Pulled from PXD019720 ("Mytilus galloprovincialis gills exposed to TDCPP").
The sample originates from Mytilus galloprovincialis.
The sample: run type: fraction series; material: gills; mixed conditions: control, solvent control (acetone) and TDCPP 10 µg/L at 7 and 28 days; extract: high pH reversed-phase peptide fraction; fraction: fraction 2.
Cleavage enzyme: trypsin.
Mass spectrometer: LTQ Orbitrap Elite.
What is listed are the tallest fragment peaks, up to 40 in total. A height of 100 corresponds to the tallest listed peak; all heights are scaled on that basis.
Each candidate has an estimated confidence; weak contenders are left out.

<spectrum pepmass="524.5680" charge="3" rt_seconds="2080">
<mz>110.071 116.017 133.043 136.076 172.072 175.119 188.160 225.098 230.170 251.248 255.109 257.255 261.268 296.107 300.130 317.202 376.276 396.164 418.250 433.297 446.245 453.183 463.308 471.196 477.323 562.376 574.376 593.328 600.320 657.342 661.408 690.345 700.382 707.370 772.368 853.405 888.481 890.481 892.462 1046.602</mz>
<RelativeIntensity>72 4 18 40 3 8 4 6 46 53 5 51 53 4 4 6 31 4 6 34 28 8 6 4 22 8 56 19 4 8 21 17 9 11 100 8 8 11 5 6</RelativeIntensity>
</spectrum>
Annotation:
  376.276 y1
  433.297 y2
  593.328 y3
  707.370 y4
  300.130 b5
  471.196 b8
  690.345 y4-NH3
  853.405 y5-NH3
  225.098 b4-H2O
  396.164 b7-H2O
  453.183 b8-H2O
  172.072 internal GGG
  133.043 Imm-C(cam)
  136.076 Imm-Y
  230.170 cleaved tag
Candidate: AGGGGGGGAC[Carbamidomethyl]YNC[Carbamidomethyl]GK[TMT6plex] - fairly confident
Modified residues: carbamidomethylation on C10, carbamidomethylation on C13 and a TMT 6/10/11-plex tag on K15
Precursor mass error: +0.1 ppm
Share of listed intensity explained: 31%
Bond coverage: 6 of 14
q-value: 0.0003
Protein: Cellular nucleic acid-binding protein (MGAL_10B003447, A0A8B6ENY2)
Order not shown by the fragments: A1-G5, A9-Y11